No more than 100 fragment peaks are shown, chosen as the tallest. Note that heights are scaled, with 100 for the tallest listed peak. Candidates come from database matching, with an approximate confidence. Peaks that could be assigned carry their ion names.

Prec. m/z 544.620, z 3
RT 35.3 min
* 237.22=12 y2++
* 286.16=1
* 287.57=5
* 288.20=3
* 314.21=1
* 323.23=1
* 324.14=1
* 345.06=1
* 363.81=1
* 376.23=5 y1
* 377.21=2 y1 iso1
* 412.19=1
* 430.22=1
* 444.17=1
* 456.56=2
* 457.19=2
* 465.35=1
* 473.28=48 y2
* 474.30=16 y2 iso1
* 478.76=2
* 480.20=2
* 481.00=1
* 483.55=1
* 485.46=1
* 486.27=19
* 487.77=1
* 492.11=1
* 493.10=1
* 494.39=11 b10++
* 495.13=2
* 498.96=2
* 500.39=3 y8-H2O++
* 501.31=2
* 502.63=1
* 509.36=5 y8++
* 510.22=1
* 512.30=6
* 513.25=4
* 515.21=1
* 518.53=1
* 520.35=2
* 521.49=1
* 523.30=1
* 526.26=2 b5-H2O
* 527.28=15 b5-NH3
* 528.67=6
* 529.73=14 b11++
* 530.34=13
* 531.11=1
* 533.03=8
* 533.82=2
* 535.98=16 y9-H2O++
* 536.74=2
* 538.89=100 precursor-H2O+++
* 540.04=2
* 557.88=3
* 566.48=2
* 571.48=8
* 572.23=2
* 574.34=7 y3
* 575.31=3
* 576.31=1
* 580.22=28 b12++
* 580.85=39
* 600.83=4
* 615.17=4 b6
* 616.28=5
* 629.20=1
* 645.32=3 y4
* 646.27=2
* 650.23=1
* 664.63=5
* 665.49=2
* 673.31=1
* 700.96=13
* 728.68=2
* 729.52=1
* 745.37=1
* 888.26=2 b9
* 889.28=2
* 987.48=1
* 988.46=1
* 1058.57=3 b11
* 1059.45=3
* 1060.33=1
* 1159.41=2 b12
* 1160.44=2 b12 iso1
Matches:
- SAQQEASADVATPK[TMT6plex], 99%
Molecular formula: C65[13C]4H115N18[15N]O26
Monoisotopic mass: 1630.8365 Da
Intensity explained: 58%
Bond coverage: 6 of 13
Source protein: Protein ELYS (AHCTF1, Q8WYP5)
Position in protein: 1753-1766
Order not shown by the fragments: S1-A6, S7-D9

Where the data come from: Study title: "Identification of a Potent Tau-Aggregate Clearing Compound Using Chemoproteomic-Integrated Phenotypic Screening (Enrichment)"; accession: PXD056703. Species of origin: Homo sapiens. Conditions of this sample: strain: SH-SY5Y; material: cell lysate; extract: streptavidin enrichment of probe-labelled proteins. Protein cleavage by trypsin. Instrument and fragmentation method: Orbitrap Fusion Lumos, CID. Fragment masses are of low resolution, good to about 0.5 m/z.